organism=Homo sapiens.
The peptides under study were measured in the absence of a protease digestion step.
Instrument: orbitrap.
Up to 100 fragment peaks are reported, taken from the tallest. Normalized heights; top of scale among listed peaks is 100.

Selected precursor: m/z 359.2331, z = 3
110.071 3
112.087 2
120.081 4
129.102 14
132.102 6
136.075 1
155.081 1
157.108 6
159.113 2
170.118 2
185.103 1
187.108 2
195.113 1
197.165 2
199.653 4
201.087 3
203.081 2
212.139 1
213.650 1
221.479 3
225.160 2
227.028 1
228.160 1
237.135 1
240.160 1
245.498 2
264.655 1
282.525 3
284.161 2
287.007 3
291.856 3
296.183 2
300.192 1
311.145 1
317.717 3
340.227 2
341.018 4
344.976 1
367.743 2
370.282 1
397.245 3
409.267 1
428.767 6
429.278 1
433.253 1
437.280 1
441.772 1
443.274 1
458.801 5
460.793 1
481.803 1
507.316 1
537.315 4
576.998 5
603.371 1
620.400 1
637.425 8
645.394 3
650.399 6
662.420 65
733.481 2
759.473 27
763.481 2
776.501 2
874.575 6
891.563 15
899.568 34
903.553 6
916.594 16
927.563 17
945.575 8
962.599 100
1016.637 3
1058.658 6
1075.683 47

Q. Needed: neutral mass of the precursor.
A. Result 1074.677 Da; calc: (m/z − 1.00728) × 3.

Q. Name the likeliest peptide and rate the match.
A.
1) RRLPRPPAI (almost certain, 99%)

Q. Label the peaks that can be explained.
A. 112.087 = Imm-R-NH3; 132.102 = y1; 157.108 = b2²⁺; 213.650 = b3²⁺; 296.183 = b2-NH3; 300.192 = y3; 340.227 = b5²⁺; 397.245 = y4; 409.267 = b3-NH3; 428.767 = b7-NH3²⁺; 437.280 = b7²⁺; 650.399 = y6; 662.420 = b5-NH3; 759.473 = b6-NH3; 763.481 = y7; 776.501 = b6; 927.563 = b8-NH3; 1075.683 = precursor

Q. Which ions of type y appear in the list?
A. y1, y3, y4, y6 and y7.